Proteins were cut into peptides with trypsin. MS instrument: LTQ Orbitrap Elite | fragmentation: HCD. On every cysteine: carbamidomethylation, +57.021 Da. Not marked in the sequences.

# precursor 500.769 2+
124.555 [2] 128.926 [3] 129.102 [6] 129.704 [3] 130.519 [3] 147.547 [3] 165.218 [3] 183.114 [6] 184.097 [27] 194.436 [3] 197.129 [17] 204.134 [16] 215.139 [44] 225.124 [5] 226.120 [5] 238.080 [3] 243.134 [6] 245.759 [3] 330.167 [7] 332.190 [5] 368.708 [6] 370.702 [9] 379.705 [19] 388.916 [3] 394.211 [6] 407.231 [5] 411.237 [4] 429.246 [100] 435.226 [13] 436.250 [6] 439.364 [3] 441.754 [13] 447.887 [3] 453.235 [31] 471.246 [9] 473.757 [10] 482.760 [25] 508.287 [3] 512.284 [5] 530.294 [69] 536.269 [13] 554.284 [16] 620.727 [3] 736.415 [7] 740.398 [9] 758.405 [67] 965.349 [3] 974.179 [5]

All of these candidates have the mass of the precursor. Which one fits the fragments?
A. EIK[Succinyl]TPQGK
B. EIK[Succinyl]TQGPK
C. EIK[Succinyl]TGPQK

Choose A, EIK[Succinyl]TPQGK. For the b and y ions, the match counts are 9 for A, 7 for B and 7 for C.

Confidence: very likely
Explained peaks: y2 = 204.134; y3 = 332.190; y4 = 429.246; y5 = 530.294; y6 = 758.405; y6^2+ = 379.705; y7^2+ = 436.250; b2 = 243.134; b3 = 471.246; y1-18 = 129.102; y4-18 = 411.237; y5-18 = 512.284; y6-18 = 740.398; y6-18^2+ = 370.702; b2-18 = 225.124; b3-18 = 453.235; b4-18 = 554.284; a2 = 215.139; internal-PQ = 226.120; internal-K[Succinyl]T = 330.167